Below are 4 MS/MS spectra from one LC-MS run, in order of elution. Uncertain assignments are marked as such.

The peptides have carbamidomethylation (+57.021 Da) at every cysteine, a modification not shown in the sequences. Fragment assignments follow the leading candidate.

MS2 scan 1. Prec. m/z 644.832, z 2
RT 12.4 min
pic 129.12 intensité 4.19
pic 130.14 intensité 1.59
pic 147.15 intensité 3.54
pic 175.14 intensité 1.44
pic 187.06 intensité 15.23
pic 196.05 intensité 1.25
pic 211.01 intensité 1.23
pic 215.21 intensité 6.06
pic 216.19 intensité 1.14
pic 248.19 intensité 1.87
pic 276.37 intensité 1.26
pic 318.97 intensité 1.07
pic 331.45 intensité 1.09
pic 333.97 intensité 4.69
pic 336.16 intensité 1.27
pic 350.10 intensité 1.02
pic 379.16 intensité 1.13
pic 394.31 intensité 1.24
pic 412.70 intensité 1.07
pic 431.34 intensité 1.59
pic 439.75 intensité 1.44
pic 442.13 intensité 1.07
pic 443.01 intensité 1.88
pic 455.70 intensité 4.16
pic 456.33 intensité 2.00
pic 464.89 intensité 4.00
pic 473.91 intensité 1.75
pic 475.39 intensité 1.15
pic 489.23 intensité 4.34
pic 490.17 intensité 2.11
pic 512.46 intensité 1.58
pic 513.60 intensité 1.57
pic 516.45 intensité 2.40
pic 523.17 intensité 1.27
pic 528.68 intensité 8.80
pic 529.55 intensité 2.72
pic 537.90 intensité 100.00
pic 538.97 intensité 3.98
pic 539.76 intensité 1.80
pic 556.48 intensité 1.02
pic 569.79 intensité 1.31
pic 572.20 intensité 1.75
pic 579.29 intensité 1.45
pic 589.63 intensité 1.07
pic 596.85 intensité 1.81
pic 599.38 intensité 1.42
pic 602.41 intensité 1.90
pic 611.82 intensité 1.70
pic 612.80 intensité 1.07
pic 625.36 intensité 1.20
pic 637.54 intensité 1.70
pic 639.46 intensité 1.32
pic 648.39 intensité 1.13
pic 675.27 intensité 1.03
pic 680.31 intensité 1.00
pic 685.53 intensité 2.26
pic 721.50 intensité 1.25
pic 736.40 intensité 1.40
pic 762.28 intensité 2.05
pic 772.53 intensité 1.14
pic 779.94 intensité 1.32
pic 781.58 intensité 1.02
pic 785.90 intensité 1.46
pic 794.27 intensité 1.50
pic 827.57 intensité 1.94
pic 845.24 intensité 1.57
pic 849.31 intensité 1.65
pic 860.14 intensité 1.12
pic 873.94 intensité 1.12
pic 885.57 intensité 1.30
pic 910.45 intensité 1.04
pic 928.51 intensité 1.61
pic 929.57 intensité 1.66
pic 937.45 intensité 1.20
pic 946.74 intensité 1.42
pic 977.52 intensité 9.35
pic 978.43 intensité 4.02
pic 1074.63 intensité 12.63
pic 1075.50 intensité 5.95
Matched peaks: no ion series assigned
Proposed peptide: unidentified
Neutral mass: 1287.649 Da

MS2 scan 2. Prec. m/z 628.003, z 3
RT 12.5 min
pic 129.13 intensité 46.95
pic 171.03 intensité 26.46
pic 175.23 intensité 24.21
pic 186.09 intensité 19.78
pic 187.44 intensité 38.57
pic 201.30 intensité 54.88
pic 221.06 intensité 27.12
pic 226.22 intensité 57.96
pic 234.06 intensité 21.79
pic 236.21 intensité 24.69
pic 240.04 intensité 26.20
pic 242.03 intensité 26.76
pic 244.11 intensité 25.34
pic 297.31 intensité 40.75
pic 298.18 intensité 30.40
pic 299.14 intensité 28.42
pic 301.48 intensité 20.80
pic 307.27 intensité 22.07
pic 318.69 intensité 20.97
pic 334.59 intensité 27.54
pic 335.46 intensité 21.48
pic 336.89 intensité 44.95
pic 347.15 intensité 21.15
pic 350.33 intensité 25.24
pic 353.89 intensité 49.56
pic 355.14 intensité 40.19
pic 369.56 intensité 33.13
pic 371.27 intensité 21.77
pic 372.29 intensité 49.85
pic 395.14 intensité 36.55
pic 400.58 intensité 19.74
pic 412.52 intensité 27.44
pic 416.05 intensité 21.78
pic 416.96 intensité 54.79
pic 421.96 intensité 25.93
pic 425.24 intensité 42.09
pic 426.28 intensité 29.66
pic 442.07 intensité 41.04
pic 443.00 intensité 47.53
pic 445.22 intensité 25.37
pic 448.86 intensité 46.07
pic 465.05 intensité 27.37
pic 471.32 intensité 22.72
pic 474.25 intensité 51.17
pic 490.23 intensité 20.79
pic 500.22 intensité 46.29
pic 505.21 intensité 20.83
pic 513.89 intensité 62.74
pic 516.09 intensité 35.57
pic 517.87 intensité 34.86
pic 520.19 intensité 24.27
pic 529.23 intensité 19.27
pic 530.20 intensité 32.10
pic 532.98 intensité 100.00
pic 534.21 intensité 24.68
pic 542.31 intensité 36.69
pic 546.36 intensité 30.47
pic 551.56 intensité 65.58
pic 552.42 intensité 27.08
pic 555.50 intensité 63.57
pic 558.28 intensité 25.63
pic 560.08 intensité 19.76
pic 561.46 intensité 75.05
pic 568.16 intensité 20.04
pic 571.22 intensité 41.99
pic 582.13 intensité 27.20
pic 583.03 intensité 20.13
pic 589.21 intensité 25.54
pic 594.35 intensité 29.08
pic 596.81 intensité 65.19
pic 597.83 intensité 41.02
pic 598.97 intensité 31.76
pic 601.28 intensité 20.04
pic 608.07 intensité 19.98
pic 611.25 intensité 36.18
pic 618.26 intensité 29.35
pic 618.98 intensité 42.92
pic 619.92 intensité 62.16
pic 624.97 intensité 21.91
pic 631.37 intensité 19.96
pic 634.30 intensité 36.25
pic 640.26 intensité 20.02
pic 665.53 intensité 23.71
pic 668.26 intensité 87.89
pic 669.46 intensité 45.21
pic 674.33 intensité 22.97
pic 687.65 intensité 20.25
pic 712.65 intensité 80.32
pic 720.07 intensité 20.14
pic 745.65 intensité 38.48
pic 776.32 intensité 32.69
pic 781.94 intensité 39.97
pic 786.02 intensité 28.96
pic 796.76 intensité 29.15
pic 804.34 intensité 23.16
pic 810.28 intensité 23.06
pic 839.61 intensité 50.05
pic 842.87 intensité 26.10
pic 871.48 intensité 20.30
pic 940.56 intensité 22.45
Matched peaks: y2 244.11, b6(2+) 318.69, y4 372.29, b4 442.07, y5 443.00, y6 500.22, b10(2+) 551.56, y12(2+) 555.50, y17(3+) 561.46, y7 571.22, b6-H2O 618.26, y8 668.26
Proposed peptide: AELQGHHAEKLPAGAGAPK (confidence 0.99)
Modified residues: none | Elemental formula: C82H132N26O25 | Calculated mass: 1880.9857 Da | Share of listed intensity explained: 17% | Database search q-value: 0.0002 | Taxon: Homo sapiens | Neutral mass: 1880.987 Da

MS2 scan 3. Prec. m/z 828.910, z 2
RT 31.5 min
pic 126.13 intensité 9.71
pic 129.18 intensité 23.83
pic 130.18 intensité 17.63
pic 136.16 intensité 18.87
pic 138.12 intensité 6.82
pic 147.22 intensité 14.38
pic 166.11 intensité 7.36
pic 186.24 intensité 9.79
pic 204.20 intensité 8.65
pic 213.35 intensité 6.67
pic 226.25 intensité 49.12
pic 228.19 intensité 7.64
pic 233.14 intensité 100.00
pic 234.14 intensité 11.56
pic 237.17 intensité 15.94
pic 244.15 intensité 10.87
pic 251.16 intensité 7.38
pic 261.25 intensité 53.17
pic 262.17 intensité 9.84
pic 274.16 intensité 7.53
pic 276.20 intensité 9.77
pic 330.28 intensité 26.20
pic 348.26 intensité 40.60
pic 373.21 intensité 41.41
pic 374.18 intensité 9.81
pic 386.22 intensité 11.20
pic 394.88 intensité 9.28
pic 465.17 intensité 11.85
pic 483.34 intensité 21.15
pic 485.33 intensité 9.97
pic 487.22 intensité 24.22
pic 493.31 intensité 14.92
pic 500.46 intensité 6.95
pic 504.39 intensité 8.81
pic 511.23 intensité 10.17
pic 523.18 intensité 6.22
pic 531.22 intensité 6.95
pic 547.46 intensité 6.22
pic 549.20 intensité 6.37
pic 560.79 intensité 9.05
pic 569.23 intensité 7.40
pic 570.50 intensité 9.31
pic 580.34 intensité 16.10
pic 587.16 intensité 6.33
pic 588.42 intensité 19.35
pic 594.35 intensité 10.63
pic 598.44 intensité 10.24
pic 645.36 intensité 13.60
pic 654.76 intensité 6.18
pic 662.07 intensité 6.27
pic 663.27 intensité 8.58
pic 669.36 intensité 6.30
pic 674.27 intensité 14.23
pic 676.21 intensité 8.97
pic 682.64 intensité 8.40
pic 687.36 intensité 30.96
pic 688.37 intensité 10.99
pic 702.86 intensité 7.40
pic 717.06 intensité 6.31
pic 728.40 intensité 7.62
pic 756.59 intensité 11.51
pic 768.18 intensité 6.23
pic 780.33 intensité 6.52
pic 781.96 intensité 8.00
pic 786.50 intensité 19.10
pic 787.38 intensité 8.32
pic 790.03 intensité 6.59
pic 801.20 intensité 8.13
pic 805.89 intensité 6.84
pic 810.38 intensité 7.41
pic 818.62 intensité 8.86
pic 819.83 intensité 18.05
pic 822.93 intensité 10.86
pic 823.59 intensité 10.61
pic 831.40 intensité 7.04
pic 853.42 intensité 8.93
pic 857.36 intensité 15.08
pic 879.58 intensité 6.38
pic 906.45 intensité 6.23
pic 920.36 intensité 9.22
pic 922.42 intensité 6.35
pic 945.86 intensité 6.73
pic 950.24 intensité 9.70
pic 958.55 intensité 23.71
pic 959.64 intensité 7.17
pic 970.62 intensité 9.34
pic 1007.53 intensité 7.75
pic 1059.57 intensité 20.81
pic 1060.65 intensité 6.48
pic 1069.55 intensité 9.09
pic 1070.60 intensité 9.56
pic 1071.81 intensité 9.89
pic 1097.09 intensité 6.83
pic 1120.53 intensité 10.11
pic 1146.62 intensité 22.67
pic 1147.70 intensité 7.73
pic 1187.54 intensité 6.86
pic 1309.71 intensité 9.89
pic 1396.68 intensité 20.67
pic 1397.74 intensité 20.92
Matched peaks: y1-H2O 129.18, imm Y 136.16, y1 147.22, y2-NH3 244.15, y2 261.25, y4 487.22, a6 549.20, y5 588.42, prec-H2O(2+) 819.83, b9 906.45, b10 1069.55, b13 1396.68, y12 1397.74
Proposed peptide: DSGPYGTIDYTIINK (confidence 0.99)
Modified residues: none | Elemental formula: C74H113N17O26 | Calculated mass: 1655.8043 Da | Share of listed intensity explained: 19% | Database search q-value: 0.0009 | Taxon: Homo sapiens | Neutral mass: 1655.805 Da

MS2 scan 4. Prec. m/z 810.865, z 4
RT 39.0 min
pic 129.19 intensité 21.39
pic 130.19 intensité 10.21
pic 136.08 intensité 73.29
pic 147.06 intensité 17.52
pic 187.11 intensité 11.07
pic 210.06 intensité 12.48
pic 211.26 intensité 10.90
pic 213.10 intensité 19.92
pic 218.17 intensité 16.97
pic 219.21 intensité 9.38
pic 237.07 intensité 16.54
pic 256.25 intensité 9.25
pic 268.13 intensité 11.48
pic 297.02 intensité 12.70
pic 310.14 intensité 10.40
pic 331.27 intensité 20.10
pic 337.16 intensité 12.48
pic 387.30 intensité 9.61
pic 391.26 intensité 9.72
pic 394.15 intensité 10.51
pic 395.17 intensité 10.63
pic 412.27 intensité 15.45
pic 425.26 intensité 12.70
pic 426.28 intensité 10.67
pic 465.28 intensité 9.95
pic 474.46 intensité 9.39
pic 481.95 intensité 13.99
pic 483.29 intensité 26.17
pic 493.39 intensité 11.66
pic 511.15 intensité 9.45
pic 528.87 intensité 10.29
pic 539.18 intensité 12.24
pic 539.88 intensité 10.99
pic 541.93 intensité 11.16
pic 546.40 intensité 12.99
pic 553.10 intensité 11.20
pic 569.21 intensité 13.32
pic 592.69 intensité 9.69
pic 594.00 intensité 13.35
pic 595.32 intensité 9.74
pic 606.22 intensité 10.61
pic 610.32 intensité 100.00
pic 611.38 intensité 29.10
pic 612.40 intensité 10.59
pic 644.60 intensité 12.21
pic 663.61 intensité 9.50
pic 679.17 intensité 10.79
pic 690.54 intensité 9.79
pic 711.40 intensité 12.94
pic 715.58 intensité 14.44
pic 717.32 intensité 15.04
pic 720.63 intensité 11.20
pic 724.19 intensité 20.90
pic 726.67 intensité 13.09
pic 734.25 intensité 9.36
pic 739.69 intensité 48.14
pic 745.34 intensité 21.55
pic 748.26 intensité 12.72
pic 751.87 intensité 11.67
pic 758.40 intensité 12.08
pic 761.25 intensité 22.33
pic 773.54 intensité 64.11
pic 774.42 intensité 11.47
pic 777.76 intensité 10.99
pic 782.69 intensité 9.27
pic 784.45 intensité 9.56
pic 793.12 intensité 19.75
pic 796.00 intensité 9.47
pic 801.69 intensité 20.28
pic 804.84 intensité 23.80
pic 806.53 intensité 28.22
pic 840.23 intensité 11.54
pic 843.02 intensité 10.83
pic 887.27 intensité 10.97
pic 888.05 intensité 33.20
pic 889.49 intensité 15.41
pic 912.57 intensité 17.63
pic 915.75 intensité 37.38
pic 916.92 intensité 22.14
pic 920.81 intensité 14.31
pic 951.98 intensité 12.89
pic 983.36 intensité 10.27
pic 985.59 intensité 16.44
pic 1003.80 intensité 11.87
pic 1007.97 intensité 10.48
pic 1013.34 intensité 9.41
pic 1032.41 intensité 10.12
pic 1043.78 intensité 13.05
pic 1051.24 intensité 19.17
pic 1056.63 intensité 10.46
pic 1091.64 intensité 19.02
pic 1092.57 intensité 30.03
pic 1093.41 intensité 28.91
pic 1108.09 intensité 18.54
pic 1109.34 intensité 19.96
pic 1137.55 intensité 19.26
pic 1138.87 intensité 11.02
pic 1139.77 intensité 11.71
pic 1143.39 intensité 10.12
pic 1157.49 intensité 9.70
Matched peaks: a1 or y1-H2O 129.19, imm Y 136.08, y1 147.06, y2 310.14, b6(2+) 387.30, b4-NH3 465.28, b8(2+) 493.39, b9(2+) 528.87, b5 610.32, b5 iso1 611.38, b6 or b20(3+) 773.54, b9 1056.63, y19(2+) 1092.57, b10 1157.49
Proposed peptide: RPDIQYPDATDEDITSHM[Oxidation]ESEELNGAYK (confidence 0.90)
Modified residues: oxidation on M18 | Elemental formula: C136H206N36O54S | Calculated mass: 3239.4201 Da | Share of listed intensity explained: 24% | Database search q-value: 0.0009 | Taxon: Homo sapiens | Neutral mass: 3239.431 Da

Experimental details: Origin (species): Homo sapiens. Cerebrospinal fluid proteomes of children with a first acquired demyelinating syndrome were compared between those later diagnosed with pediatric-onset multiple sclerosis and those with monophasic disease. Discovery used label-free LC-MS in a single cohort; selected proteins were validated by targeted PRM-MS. Recorded for this sample: material: cerebrospinal fluid; time: first demyelinating attack. Digestion was done with trypsin. The measurements were made on Orbitrap Fusion. MS2 resolution: low (0.5 m/z tolerance).